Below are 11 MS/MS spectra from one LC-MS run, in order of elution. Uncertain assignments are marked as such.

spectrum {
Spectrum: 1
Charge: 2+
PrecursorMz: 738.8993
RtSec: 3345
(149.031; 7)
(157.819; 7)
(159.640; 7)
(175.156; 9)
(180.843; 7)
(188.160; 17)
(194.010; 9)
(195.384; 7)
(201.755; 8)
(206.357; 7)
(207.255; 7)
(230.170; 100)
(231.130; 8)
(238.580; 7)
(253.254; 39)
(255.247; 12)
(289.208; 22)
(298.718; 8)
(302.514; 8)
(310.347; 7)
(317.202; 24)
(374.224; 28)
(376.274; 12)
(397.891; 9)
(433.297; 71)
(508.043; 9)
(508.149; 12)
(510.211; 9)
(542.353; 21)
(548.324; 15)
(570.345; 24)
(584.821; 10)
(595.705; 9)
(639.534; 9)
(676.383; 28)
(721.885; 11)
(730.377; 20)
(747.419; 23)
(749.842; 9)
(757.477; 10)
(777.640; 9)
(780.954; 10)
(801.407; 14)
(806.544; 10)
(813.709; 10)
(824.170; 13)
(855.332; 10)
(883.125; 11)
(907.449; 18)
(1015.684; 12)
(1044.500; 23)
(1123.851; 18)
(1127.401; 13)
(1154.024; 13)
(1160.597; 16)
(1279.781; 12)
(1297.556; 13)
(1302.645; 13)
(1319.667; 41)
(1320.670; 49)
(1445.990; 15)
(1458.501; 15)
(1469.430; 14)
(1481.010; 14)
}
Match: [TMT6plex]-SGPVC[Carbamidomethyl]AQN[Deamidated]GK[TMT6plex], very strong
Modifications: a TMT 6/10/11-plex tag on the N-terminus, carbamidomethylation on C5, deamidation on N8 and a TMT 6/10/11-plex tag on K10
Molecular formula: C56[13C]8H107N15[15N]2O20S
Order not fixed by the main ion series: P3-V4
Marked peaks: 230.170 is cleaved tag, 289.208 is a1, 317.202 is b1, 374.224 is b2, 376.274 is y1, 433.297 is y2, 542.353 is a4, 548.324 is y3, 570.345 is b4, 676.383 is y4, 730.377 is b5, 747.419 is y5, 801.407 is b6, 907.449 is y6, 1044.500 is b8, 1160.597 is y9

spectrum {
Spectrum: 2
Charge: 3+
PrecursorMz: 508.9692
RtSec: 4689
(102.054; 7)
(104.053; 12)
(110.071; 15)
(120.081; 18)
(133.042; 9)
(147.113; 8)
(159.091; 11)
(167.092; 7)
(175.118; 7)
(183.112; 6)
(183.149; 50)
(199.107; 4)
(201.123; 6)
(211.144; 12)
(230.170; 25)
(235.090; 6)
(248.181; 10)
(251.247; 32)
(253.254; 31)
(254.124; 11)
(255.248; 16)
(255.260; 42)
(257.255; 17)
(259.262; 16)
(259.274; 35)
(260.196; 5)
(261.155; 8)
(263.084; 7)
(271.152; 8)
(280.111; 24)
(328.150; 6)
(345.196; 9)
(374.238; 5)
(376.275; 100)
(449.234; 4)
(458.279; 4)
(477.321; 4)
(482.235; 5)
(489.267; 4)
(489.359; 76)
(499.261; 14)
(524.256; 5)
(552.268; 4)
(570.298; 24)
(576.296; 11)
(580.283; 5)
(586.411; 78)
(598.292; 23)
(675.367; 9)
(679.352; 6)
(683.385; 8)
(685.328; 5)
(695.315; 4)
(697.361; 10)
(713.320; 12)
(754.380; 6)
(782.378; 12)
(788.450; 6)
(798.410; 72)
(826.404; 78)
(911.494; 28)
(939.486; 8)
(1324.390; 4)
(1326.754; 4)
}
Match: LDNRPTELPIK[TMT6plex], very strong
Modifications: a TMT 6/10/11-plex tag on K11
Molecular formula: C65[13C]4H118N17[15N]O20
Order not fixed by the main ion series: L1-R4, P5-T6
Marked peaks: 102.054 is Imm-E, 201.123 is a2, 230.170 is cleaved tag, 328.150 is int. PTE, 376.275 is y1, 482.235 is b4-NH3, 489.359 is y2, 499.261 is b4, 586.411 is y3, 679.352 is b6-H2O, 697.361 is b6, 798.410 is a7, 826.404 is b7, 911.494 is a8, 939.486 is b8

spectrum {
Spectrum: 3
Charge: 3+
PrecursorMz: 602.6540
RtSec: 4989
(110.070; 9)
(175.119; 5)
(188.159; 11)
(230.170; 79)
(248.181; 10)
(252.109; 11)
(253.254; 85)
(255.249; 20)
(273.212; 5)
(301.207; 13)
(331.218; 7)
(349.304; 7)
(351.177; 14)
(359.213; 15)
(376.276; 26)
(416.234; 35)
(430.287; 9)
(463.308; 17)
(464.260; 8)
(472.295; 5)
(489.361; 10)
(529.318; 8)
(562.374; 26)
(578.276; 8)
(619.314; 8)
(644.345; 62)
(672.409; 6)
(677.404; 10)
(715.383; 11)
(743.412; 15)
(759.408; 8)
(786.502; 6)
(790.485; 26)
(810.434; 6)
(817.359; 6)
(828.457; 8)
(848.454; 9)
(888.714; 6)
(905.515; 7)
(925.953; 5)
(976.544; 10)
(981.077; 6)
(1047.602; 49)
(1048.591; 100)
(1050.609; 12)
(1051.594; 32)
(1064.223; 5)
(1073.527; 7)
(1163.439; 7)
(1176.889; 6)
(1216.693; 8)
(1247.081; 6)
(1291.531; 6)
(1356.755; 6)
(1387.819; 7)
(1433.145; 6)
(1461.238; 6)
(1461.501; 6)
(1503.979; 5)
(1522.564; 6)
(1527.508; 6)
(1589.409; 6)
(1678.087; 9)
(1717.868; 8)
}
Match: NHVLPNVIC[Carbamidomethyl]SQAIQGR, weak
Marked peaks: 110.070 is Imm-H, 175.119 is y1, 252.109 is b2, 351.177 is b3, 464.260 is b4, 759.408 is y7

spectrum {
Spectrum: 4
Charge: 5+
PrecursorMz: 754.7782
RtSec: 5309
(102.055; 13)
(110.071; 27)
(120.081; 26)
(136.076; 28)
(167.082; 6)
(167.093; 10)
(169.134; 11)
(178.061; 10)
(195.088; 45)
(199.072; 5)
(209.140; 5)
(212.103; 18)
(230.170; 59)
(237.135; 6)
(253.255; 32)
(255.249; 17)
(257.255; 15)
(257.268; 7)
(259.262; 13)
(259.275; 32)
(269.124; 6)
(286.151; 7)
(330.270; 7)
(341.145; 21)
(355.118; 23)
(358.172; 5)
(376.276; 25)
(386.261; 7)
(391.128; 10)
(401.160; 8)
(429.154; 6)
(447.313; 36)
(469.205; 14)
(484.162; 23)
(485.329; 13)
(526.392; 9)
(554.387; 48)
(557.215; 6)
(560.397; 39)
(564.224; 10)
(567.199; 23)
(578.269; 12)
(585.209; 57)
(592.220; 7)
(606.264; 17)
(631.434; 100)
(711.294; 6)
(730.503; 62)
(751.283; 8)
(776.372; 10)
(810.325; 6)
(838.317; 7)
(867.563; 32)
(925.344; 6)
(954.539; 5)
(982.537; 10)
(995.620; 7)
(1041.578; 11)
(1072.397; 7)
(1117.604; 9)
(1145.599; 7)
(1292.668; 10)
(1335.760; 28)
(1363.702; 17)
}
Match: GHC[Carbamidomethyl]ETPSSSEPVK[TMT6plex]PGGGC[Carbamidomethyl]YFAPNEQHVALAK[TMT6plex], strong
Modifications: carbamidomethylation on C3, a TMT 6/10/11-plex tag on K13, carbamidomethylation on C18 and a TMT 6/10/11-plex tag on K31
Molecular formula: C158[13C]8H255N43[15N]2O51S2
Order not fixed by the main ion series: G1-H2, P6-E10, P11-A21, P22-E24
Marked peaks: 102.055 is Imm-E, 110.071 is Imm-H, 120.081 is Imm-F, 136.076 is Imm-Y, 167.093 is a2, 178.061 is b3++, 195.088 is b2, 209.140 is int. HV-CO, 212.103 is int. PN, 230.170 is cleaved tag, 237.135 is int. HV, 269.124 is int. PGGG, 341.145 is int. PNE, 355.118 is b3, 376.276 is y1, 391.128 is int. C[Carbamidomethyl]ET, 429.154 is int. PGGGC[Carbamidomethyl], 447.313 is y2, 469.205 is int. PNEQ, 484.162 is b4, 554.387 is int. PVK[TMT6plex], 557.215 is a5, 560.397 is y3, 567.199 is b5-H2O, 585.209 is b5, 592.220 is int. PGGGC[Carbamidomethyl]Y, 606.264 is int. PNEQH, 631.434 is y4, 730.503 is y5, 751.283 is b7-H2O, 838.317 is b8-H2O, 867.563 is y6, 925.344 is b9-H2O, 995.620 is y7, 1072.397 is b10, 1335.760 is y10

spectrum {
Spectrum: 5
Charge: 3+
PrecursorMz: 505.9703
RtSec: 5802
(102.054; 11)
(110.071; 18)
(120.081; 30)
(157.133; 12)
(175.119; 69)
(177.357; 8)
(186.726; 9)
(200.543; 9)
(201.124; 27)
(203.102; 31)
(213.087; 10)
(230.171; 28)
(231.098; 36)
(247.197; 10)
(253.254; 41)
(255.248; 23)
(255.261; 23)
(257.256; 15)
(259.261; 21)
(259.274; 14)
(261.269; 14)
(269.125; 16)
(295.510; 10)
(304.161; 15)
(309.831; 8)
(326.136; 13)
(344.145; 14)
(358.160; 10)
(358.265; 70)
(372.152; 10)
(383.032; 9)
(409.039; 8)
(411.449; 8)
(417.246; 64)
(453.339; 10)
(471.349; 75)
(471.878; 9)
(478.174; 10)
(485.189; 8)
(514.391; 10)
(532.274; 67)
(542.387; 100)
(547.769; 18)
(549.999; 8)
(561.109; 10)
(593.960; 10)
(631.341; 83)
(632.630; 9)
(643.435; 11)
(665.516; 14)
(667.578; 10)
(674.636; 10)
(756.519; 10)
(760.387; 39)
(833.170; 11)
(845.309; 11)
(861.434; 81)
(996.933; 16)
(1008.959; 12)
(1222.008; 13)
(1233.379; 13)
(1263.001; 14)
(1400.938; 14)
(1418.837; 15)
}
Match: K[TMT6plex]LAITEVDLER, strong
Modifications: a TMT 6/10/11-plex tag on K1
Molecular formula: C64[13C]4H119N16[15N]O21
Order not fixed by the main ion series: K1-L2
Marked peaks: 102.054 is Imm-E, 175.119 is y1, 203.102 is int. TE-CO, 213.087 is int. TE-H2O, 230.171 is cleaved tag, 231.098 is int. TE, 304.161 is y2, 326.136 is int. EVD-H2O, 344.145 is int. EVD, 358.160 is int. DLE, 417.246 is y3, 453.339 is b2-H2O, 471.349 is b2, 514.391 is a3, 532.274 is y4, 542.387 is b3, 631.341 is y5, 756.519 is b5, 760.387 is y6, 861.434 is y7

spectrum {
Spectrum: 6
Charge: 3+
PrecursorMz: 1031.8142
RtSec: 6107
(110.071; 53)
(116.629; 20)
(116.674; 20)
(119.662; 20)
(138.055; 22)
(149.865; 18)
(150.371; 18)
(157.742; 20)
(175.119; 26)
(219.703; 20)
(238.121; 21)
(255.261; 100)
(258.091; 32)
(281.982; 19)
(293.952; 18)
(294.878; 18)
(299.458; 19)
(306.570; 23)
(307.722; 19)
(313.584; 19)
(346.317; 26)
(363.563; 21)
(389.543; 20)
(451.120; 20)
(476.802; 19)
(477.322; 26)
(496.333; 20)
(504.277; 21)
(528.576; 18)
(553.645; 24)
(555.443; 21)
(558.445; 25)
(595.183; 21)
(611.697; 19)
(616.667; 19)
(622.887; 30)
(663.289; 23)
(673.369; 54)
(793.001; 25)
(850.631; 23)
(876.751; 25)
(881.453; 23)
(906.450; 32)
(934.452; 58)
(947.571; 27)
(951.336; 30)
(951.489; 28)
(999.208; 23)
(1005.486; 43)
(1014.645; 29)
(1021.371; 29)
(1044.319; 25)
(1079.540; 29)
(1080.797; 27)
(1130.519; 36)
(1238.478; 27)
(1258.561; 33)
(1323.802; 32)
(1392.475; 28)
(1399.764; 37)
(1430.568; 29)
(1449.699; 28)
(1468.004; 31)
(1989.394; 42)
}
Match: [TMT6plex]-SQLDTC[Carbamidomethyl]APC[Carbamidomethyl]EVDGQSHQAGTAFTIDR, strong
Modifications: a TMT 6/10/11-plex tag on the N-terminus, carbamidomethylation on C6 and carbamidomethylation on C9
Molecular formula: C124[13C]4H202N37[15N]O47S2
Order not fixed by the main ion series: S1-D4, T5-C6, P8-H16, A18-F22, T23-D25
Marked peaks: 110.071 is Imm-H, 175.119 is y1, 504.277 is y4, 673.369 is b4, 906.450 is a6, 934.452 is b6, 951.489 is y9, 1005.486 is b7, 1079.540 is y10

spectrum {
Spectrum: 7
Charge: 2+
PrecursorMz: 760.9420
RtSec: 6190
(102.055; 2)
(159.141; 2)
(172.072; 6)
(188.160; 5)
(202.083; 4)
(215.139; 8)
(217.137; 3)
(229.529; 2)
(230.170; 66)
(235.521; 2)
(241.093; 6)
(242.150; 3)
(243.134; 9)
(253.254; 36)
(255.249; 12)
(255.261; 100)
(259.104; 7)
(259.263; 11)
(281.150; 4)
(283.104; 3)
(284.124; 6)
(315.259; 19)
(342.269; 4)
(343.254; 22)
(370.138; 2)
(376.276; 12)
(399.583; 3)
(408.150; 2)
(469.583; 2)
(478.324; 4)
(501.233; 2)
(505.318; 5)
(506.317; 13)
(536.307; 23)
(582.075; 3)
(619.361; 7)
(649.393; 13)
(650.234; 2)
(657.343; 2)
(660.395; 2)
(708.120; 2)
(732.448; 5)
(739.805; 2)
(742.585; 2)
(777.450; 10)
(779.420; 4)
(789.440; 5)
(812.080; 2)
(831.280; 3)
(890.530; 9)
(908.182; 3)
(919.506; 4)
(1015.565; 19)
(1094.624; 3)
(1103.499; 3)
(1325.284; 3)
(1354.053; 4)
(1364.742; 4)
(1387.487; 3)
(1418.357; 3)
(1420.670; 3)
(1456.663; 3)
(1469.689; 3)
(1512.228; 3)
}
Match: [TMT6plex]-LYPGEINEK[TMT6plex], very strong
Modifications: a TMT 6/10/11-plex tag on the N-terminus and a TMT 6/10/11-plex tag on K9
Molecular formula: C64[13C]8H115N13[15N]2O20
Order not fixed by the main ion series: P3-G4
Marked peaks: 102.055 is Imm-E, 230.170 is cleaved tag, 284.124 is int. PGE, 315.259 is a1, 343.254 is b1, 376.276 is y1, 478.324 is a2, 505.318 is y2, 506.317 is b2, 619.361 is y3, 660.395 is b4, 732.448 is y4, 789.440 is b5, 1015.565 is y7

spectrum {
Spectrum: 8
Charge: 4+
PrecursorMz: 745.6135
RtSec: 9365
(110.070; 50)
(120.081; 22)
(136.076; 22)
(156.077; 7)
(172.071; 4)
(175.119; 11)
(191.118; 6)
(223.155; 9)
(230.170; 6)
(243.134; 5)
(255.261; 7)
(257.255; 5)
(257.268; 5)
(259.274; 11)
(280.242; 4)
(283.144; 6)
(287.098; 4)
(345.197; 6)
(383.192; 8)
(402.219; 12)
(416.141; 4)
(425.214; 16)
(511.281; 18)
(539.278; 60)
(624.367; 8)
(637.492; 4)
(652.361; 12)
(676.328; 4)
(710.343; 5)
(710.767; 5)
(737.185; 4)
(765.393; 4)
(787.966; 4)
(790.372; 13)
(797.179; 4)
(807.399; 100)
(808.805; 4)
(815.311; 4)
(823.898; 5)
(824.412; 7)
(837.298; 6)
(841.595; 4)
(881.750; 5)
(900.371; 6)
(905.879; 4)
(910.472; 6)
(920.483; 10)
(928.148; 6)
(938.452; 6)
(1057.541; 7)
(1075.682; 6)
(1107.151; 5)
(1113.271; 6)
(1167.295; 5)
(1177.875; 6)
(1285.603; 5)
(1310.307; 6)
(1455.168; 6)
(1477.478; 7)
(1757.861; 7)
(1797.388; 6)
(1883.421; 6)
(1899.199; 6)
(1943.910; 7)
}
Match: [TMT6plex]-DGHIN[Deamidated]GNEFAAFYANAHIPGLDYSR, strong
Modifications: a TMT 6/10/11-plex tag on the N-terminus and deamidation on N5
Molecular formula: C131[13C]4H192N35[15N]O41
Order not fixed by the main ion series: N5-G6, E8-A10, A11-A16, G20-D22, Y23-S24
Marked peaks: 110.070 is Imm-H, 120.081 is Imm-F, 136.076 is Imm-Y, 172.071 is int. GN, 175.119 is y1, 230.170 is cleaved tag, 287.098 is int. N[Deamidated]GN, 345.197 is b1, 383.192 is int. PGLD, 402.219 is b2, 416.141 is int. N[Deamidated]GNE, 425.214 is y3, 511.281 is a3, 539.278 is b3, 624.367 is a4, 652.361 is b4, 710.343 is y6, 790.372 is y7-NH3, 807.399 is y7, 824.412 is b6, 920.483 is y8, 938.452 is b7, 1057.541 is y9, 1285.603 is b10

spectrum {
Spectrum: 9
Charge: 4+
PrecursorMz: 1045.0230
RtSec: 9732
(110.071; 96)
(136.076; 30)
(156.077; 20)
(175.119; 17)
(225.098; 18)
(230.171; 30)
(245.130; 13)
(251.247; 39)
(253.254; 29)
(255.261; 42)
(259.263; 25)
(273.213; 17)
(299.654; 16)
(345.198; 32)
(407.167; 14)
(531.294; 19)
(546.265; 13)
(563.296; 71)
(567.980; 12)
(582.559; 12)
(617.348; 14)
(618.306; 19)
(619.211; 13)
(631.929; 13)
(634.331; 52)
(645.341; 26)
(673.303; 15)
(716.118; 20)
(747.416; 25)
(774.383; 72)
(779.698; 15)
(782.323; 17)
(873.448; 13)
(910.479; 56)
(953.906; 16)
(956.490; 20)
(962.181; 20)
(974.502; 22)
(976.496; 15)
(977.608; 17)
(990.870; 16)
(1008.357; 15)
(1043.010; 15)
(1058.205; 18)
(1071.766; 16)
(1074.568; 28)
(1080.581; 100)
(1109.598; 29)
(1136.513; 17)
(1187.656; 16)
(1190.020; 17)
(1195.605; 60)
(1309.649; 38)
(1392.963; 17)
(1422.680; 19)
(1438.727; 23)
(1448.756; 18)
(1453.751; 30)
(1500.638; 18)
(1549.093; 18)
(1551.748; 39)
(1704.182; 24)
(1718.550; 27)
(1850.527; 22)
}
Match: [TMT6plex]-DVSNEVTVIFDRPQINPGN[Deamidated]HYNQNDGIYIAPFSGR, weak / [TMT6plex]-DVSNEVTVIFDRPQIN[Deamidated]PGNHYNQNDGIYIAPFSGR, very weak / [TMT6plex]-DVSNEVTVIFDRPQINPGNHYNQNDGIYIAPFSGR at M+1, very weak / [TMT6plex]-DVSNEVTVIFDRPQ[Deamidated]INPGNHYNQNDGIYIAPFSGR, very weak
A deamidated peptide is hard to tell from a heavier isotope of the unmodified one.
Marked peaks under the best match: 110.071 is Imm-H, 136.076 is Imm-Y, 175.119 is y1, 230.171 is cleaved tag, 245.130 is int. PF, 345.198 is b1, 407.167 is int. PGN[Deamidated]H, 531.294 is b3, 546.265 is y5-NH3, 563.296 is y5, 617.348 is a4, 634.331 is y6, 645.341 is b4, 747.416 is y7, 774.383 is b5, 873.448 is b6, 910.479 is y8, 956.490 is b7-H2O, 974.502 is b7, 1080.581 is y10, 1195.605 is y11, 1309.649 is y12, 1422.680 is y25++, 1448.756 is b11, 1551.748 is y14

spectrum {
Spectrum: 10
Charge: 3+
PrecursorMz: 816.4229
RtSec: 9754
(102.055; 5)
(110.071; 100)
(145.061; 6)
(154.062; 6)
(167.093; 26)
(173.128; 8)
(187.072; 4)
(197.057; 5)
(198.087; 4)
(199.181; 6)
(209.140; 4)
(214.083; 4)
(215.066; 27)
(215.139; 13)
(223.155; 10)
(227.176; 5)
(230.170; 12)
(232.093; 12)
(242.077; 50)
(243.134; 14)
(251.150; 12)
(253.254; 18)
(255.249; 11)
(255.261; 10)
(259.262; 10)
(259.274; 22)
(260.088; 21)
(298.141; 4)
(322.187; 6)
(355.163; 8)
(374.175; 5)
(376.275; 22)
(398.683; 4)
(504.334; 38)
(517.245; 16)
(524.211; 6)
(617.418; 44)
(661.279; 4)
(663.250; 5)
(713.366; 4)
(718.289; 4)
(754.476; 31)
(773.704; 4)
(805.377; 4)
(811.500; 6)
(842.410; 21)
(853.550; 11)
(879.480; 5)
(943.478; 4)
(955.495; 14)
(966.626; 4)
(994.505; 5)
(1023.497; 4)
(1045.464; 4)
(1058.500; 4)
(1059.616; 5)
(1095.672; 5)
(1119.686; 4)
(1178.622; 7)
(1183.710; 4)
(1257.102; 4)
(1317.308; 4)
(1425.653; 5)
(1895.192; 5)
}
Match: [TMT6plex]-GDDPVEIHIALN[Deamidated]GFDM[Oxidation]TK[TMT6plex], weak
Marked peaks: 102.055 is Imm-E, 110.071 is Imm-H, 230.170 is cleaved tag, 322.187 is int. HIA, 376.275 is y1, 517.245 is b3, 713.366 is b5, 842.410 is b6, 879.480 is y6-CH4SO, 943.478 is y6, 955.495 is b7, 994.505 is y7-CH4SO, 1058.500 is y7, 1178.622 is y9-CH4SO

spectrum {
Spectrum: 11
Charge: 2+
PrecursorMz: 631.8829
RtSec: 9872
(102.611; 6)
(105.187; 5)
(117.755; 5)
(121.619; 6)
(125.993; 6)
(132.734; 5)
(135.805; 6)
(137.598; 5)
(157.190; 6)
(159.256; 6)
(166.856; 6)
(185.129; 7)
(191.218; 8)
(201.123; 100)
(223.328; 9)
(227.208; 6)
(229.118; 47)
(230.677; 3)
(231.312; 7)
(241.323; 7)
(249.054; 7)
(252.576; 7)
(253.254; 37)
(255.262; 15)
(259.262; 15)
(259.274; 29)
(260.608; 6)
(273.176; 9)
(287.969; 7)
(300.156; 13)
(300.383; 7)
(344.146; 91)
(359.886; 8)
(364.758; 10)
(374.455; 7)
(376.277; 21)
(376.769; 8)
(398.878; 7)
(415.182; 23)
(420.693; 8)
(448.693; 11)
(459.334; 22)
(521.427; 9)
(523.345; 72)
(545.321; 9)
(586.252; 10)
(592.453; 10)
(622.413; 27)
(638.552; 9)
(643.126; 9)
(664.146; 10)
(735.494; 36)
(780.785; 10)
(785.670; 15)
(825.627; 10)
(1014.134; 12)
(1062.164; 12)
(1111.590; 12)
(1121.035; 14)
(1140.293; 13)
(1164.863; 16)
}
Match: DIDAILVFK[TMT6plex], very strong
Modifications: a TMT 6/10/11-plex tag on K9
Molecular formula: C57[13C]4H100N11[15N]O16
Order not fixed by the main ion series: D1-I2
Marked peaks: 185.129 is int. AI, 201.123 is a2, 229.118 is b2, 300.156 is int. IDA, 344.146 is b3, 376.277 is y1, 415.182 is b4, 523.345 is y2, 622.413 is y3, 735.494 is y4

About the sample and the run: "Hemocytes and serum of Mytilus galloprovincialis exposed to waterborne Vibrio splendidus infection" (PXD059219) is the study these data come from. Source species: Mytilus galloprovincialis. The digesting enzyme was trypsin. These spectra were measured on LTQ Orbitrap Elite.